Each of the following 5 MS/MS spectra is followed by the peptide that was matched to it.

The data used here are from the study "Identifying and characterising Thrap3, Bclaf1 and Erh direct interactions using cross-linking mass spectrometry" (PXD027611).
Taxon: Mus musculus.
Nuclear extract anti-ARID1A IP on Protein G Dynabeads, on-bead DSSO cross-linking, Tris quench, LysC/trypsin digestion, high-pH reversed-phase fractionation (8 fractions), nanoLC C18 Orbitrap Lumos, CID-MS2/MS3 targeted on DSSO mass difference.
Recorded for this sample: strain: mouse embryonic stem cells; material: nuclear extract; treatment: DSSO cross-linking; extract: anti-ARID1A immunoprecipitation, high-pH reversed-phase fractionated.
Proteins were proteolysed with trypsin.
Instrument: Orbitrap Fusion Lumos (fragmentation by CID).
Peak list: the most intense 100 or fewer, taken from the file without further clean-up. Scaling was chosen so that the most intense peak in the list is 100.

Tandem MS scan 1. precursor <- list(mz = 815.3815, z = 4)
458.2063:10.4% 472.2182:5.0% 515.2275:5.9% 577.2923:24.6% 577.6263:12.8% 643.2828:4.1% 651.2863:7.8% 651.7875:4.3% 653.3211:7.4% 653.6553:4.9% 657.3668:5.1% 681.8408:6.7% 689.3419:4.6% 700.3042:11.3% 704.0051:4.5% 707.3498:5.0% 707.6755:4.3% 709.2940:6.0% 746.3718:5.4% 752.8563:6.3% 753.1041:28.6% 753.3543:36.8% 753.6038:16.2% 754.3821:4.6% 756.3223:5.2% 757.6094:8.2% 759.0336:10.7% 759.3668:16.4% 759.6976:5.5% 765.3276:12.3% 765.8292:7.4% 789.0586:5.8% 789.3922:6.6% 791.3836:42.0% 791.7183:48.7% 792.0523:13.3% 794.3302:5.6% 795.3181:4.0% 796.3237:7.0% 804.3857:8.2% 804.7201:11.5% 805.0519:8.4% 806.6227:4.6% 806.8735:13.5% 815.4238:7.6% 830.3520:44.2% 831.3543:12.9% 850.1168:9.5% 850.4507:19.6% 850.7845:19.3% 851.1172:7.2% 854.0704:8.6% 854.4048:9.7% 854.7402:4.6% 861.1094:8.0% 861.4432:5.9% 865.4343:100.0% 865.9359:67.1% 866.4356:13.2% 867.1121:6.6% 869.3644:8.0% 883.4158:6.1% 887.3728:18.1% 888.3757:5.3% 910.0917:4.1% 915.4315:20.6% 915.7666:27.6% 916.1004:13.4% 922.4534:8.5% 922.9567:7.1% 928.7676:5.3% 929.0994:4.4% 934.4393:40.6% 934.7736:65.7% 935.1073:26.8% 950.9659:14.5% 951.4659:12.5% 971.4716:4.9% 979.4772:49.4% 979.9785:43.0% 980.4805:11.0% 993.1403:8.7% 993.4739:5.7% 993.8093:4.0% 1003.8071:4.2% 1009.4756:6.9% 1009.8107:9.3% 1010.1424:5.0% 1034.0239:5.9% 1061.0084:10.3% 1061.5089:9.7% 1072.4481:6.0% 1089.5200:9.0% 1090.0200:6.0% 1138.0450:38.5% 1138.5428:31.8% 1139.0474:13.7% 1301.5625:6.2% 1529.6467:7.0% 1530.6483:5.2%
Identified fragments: 865.4343 y16(2+); 865.9359 y16(2+)+i; 934.7736 y28(3+)+i; 979.4772 y19(2+); 791.7183 y23(3+)+i; 830.3520 b8; 979.9785 y19(2+)+i; 791.3836 y23(3+); 934.4393 y28(3+); 1138.0450 y22(2+); 1138.5428 y22(2+)+i; 915.7666 y27(3+)+i; 935.1073 y28(3+)+2i; 577.2923 y16(3+); 915.4315 y27(3+); 887.3728 b9; 759.3668 y22(3+)+i; 950.9659 y18(2+); 1139.0474 y22(2+)+2i; 916.1004 y27(3+)+2i; 792.0523 y23(3+)+2i; 866.4356 y16(2+)+2i; 831.3543 b8+i; 577.6263 y16(3+)+i; 951.4659 y18(2+)+i; 980.4805 y19(2+)+2i; 759.0336 y22(3+); 458.2063 b4; 1061.0084 y20(2+); 854.4048 y25(3+)+i; 1061.5089 y20(2+)+i; 1009.8107 y30(3+)+i; 1089.5200 y21(2+); 854.0704 y25(3+); 922.4534 y17(2+); 869.3644 b9-H2O; 653.3211 y19(3+); 922.9567 y17(2+)+i; 1529.6467 b16; 796.3237 y7; 1009.4756 y30(3+); 1301.5625 b13; 1090.0200 y21(2+)+i; 709.2940 y6; 515.2275 b5; 759.6976 y22(3+)+2i; 888.3757 b9+i; 1530.6483 b16+i; 1010.1424 y30(3+)+2i; 472.2182 int PPGYG; 653.6553 y19(3+)+i; 854.7402 y25(3+)+2i; 707.6755 y20(3+)
Potential peptides:
* MTPQGPSMGPPGYGGNPSVR(+28.03)PGLAQSGM(+15.99)DQSR (prob. 85%)
Protein match: SWI/SNF-related matrix-associated actin-dependent regulator of chromatin subfamily D member 1 (Smarcd1, Q61466)
Position in protein: 69-100
Protein's organism: Mus musculus
Precursor neutral mass: 3257.497 Da

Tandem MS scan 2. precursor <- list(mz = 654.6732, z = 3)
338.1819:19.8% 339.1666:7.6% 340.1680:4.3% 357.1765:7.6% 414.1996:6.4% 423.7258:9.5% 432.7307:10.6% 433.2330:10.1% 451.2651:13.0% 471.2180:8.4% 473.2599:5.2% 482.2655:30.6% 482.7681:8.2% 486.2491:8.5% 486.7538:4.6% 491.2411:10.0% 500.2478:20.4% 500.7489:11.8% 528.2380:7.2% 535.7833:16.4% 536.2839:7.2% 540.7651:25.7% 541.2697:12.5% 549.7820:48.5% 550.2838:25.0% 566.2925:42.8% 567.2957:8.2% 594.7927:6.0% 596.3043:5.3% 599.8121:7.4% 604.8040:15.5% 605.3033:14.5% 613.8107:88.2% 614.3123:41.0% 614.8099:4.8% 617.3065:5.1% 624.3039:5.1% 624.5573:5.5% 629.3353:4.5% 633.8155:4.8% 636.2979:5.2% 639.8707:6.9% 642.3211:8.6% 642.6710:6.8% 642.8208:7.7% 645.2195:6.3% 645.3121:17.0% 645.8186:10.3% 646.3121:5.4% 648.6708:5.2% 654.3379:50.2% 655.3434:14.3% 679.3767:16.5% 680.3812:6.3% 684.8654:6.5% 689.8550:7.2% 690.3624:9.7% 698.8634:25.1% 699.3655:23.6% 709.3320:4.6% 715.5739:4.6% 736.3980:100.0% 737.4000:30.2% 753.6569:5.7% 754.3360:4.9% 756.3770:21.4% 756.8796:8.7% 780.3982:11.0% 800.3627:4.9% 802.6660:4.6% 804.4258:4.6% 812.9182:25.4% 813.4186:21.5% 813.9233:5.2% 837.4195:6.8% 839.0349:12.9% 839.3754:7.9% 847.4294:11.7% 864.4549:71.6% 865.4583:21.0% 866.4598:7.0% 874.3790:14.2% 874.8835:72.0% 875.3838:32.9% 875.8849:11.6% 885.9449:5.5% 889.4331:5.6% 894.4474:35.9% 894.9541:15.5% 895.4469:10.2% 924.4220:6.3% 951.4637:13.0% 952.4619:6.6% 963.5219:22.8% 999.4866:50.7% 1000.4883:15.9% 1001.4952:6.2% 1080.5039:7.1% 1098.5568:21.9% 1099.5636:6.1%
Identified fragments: 736.3980 y6; 613.8107 b12(2+); 864.4549 y7; 999.4866 b10; 549.7820 b11(2+); 566.2925 y4; 614.3123 b12(2+)+i; 894.4474 b17(2+); 482.2655 y8(2+); 737.4000 y6+i; 812.9182 b16(2+); 698.8634 b14(2+); 550.2838 b11(2+)+i; 699.3655 b14(2+)+i; 963.5219 y8; 1098.5568 b11; 813.4186 b16(2+)+i; 756.3770 b15(2+); 865.4583 y7+i; 500.2478 b10(2+); 338.1819 y2; 679.3767 y5; 1000.4883 b10+i; 604.8040 b12-H2O(2+); 894.9541 b17(2+)+i; 605.3033 b12-H2O(2+)+i; 451.2651 y3; 500.7489 b10(2+)+i; 847.4294 y7-NH3; 432.7307 y7(2+); 433.2330 y7(2+)+i; 491.2411 b10-H2O(2+); 690.3624 b14-H2O(2+)+i; 423.7258 y7-H2O(2+); 756.8796 b15(2+)+i; 642.3211 b13(2+); 482.7681 y8(2+)+i; 567.2957 y4+i; 642.8208 b13(2+)+i; 689.8550 b14-H2O(2+); 866.4598 y7+2i; 414.1996 int QGLD; 680.3812 y5+i; 1001.4952 b10+2i; 1099.5636 b11+i; 885.9449 b17-NH3(2+); 648.6708 precursor-H2O(3+); 813.9233 b16(2+)+2i; 473.2599 y8-H2O(2+); 614.8099 b12(2+)+2i
Potential peptides:
* SEHLGFTGGIVQGLDLYR (prob. 90%)
Protein match: SWI/SNF-related matrix-associated actin-dependent regulator of chromatin subfamily A member 4 (Smarca4, Q3TKT4)
Position in protein: 1060-1077
Protein's organism: Mus musculus
Precursor neutral mass: 1960.998 Da

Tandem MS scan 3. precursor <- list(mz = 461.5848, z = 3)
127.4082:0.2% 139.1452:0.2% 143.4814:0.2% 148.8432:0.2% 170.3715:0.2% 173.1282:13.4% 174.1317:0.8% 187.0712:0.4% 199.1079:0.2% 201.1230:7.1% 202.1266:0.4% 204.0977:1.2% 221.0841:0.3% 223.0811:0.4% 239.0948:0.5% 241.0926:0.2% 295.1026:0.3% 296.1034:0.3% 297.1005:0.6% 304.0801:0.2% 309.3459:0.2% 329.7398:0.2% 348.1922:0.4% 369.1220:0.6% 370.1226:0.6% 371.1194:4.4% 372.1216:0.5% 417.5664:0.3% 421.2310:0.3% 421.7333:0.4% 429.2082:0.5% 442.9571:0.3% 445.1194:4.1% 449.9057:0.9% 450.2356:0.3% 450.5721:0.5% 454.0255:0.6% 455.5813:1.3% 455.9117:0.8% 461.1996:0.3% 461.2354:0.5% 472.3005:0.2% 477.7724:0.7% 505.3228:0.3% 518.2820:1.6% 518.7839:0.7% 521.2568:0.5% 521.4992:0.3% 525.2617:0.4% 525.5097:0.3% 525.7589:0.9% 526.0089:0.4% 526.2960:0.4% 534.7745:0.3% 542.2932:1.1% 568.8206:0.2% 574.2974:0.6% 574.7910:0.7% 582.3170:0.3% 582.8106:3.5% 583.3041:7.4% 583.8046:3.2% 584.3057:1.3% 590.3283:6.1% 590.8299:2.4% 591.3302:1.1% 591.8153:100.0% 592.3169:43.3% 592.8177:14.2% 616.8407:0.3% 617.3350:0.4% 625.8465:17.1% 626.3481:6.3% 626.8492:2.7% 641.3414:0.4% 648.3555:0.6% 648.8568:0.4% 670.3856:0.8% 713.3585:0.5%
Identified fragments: 591.8153 y10(2+); 592.3169 y10(2+)+i; 625.8465 b11(2+); 592.8177 y10(2+)+2i; 173.1282 a2; 583.3041 y10-NH3(2+); 201.1230 b2; 626.3481 b11(2+)+i; 590.3283 b10(2+); 582.8106 y10-H2O(2+); 583.8046 y10-NH3(2+)+i; 626.8492 b11(2+)+2i; 590.8299 b10(2+)+i; 518.2820 y9(2+); 584.3057 y10-NH3(2+)+2i; 455.5813 precursor-H2O(3+); 204.0977 y2; 591.3302 b10(2+)+2i; 542.2932 y5; 174.1317 a2+i; 455.9117 precursor-H2O(3+)+i; 670.3856 y6; 518.7839 y9(2+)+i; 477.7724 b8(2+); 648.3555 y11(2+); 429.2082 y4; 713.3585 b6; 648.8568 y11(2+)+i; 202.1266 b2+i; 348.1922 b3; 187.0712 y2-NH3; 525.2617 y5-NH3; 617.3350 b11-NH3(2+); 526.2960 b9(2+); 421.2310 b7(2+); 616.8407 b11-H2O(2+)
Potential peptides:
* SIFDHIKLPQAN (prob. 90%)
Protein match: Bcl-2-associated transcription factor 1 (Bclaf1, Q8K019)
Position in protein: 585-596
Protein's organism: Mus musculus
Precursor neutral mass: 1381.733 Da

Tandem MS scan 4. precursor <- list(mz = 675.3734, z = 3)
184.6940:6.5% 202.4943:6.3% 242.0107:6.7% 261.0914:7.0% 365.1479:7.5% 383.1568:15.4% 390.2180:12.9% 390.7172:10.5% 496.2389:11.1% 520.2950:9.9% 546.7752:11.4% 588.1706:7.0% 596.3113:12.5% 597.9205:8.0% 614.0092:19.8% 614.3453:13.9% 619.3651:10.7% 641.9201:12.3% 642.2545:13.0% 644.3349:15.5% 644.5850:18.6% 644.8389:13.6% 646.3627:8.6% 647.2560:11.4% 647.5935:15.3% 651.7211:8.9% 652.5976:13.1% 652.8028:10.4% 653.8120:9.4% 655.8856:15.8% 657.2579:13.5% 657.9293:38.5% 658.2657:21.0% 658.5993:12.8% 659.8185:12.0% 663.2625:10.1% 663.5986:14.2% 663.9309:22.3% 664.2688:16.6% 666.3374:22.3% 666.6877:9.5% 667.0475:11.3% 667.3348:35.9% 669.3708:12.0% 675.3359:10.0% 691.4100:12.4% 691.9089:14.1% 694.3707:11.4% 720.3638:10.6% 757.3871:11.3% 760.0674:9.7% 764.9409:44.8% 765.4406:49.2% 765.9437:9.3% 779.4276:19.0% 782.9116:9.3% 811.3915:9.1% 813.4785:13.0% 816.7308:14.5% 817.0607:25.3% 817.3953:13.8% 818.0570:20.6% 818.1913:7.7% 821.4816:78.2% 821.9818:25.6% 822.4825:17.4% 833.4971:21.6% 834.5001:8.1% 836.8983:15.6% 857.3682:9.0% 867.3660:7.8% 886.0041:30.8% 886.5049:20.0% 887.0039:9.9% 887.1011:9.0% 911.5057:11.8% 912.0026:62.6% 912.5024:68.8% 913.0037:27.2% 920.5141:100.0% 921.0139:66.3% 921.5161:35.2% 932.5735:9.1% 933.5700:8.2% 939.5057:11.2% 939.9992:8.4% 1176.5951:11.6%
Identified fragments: 920.5141 y16(2+); 821.4816 y14(2+); 912.5024 y16-NH3(2+)+i; 921.0139 y16(2+)+i; 912.0026 y16-NH3(2+); 765.4406 y13(2+)+i; 764.9409 y13(2+); 921.5161 y16(2+)+2i; 886.0041 y15(2+); 913.0037 y16-NH3(2+)+2i; 821.9818 y14(2+)+i; 833.4971 y7; 886.5049 y15(2+)+i; 614.0092 y16(3+); 822.4825 y14(2+)+2i; 655.8856 y11(2+); 383.1568 b4; 691.9089 y12(2+)+i; 614.3453 y16(3+)+i; 596.3113 b11(2+); 691.4100 y12(2+); 669.3708 precursor-H2O(3+); 911.5057 y16-H2O(2+); 546.7752 b10(2+); 694.3707 b13-H2O(2+); 939.5057 b17(2+); 496.2389 b5; 619.3651 y5; 520.2950 y4; 887.0039 y15(2+)+2i; 765.9437 y13(2+)+2i; 932.5735 y8; 646.3627 y17(3+); 939.9992 b17(2+)+i; 933.5700 y8+i; 834.5001 y7+i; 365.1479 b4-H2O
Potential peptides:
* SPS(-18.01)ELFAQHIVTIVHHVK (prob. 85%)
Protein match: Thyroid hormone receptor-associated protein 3 (Thrap3, Q569Z6)
Position in protein: 619-636
Protein's organism: Mus musculus
Precursor neutral mass: 2023.098 Da

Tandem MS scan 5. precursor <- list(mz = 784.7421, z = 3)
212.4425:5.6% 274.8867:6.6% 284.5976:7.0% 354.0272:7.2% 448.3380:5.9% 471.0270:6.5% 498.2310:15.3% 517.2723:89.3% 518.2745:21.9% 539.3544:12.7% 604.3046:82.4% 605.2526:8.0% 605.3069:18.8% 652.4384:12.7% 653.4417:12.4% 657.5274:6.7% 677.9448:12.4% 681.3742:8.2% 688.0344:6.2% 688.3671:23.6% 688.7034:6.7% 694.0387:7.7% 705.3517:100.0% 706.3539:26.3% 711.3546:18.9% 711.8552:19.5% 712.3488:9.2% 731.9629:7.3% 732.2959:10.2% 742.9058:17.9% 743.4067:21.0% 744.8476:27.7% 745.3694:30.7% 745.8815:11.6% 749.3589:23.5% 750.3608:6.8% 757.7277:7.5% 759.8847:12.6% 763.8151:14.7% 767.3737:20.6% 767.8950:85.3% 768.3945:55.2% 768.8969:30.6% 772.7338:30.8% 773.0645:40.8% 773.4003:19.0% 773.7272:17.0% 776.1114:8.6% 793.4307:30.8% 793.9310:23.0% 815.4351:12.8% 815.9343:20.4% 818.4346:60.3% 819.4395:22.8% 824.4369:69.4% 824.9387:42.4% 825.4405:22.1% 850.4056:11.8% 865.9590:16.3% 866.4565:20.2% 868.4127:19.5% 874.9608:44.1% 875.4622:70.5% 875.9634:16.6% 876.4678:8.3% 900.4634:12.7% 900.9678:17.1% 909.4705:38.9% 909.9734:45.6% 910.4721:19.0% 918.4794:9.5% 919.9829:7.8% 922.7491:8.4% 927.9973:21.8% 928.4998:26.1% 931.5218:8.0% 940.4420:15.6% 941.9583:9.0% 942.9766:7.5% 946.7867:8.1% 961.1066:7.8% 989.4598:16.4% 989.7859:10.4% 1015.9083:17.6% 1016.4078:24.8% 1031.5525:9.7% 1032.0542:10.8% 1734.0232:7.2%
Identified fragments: 705.3517 y7; 517.2723 y5; 604.3046 y6; 818.4346 y8; 793.4307 y15(2+); 706.3539 y7+i; 928.4998 y18(2+)+i; 749.3589 b9-H2O; 793.9310 y15(2+)+i; 819.4395 y8+i; 518.2745 y5+i; 927.9973 y18(2+); 743.4067 y14(2+)+i; 767.3737 b9; 868.4127 b10; 605.3069 y6+i; 742.9058 y14(2+); 498.2310 b6; 850.4056 b10-H2O; 1032.0542 y20-H2O(2+)+i; 1031.5525 y20-H2O(2+); 931.5218 y9; 750.3608 b9-H2O+i
Potential peptides:
* GGGTPQPTATPTLNQLLTSPSSAR (prob. 90%)
Protein match: AT-rich interactive domain-containing protein 1A (Arid1a, A2BH40)
Position in protein: 284-307
Protein's organism: Mus musculus
Precursor neutral mass: 2351.204 Da